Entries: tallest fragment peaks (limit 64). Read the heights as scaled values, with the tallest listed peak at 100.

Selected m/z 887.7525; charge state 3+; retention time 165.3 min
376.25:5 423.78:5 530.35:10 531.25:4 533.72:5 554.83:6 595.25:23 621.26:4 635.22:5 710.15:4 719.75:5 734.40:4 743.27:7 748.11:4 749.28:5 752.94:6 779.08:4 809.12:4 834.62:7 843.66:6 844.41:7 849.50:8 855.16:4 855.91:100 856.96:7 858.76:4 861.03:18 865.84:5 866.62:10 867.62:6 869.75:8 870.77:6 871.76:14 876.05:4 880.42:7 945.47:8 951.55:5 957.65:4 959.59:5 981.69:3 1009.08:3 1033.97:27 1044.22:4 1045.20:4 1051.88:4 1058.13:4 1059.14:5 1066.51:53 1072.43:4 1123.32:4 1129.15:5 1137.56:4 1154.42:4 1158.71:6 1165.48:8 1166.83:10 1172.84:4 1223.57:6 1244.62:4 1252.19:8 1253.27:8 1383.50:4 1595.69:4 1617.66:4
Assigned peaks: 743.27: y6 | 880.42: y7 +H | 1066.51: y8 +W | 533.72: y8++ | 1165.48: y9 +V | 719.75: y11++ +C(+57.02)L | 1033.97: y17++ | 595.25: b3 +(+229.16)-YSD | 749.28: b5 +PG | 945.47: b7 +PV | 1223.57: b9 +YD | 1383.50: b10 +C(+57.02) | 1595.69: b12 +LV
Candidate peptides:
1. (+229.16)-YSDPGPVYDC(+57.02)LVWHD(-18.01)GEVWR - unlikely, 25%
2. (+229.16)-YSDPGPVYDC(+57.02)LVWHDGE(-18.01)VWR - unlikely, 10%
Positional isomers that this scan does not fully resolve.
Observed mass: 2660.236 Da

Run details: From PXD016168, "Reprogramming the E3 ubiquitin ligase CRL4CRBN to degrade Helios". Species of origin: Homo sapiens. Conditions of this sample: run type: fraction series; strain: Jurkat; material: cells; health: T-cell acute lymphoblastic leukemia cell line; time: 4 hours; tmt channels: vehicle (DMSO) x3, ALV1 1 µM, ALV2 1 µM; fraction: 2. Cleaved with trypsin. These are CID spectra acquired on Orbitrap Fusion Lumos. Low-resolution MS/MS; allow 0.5 m/z on fragment masses.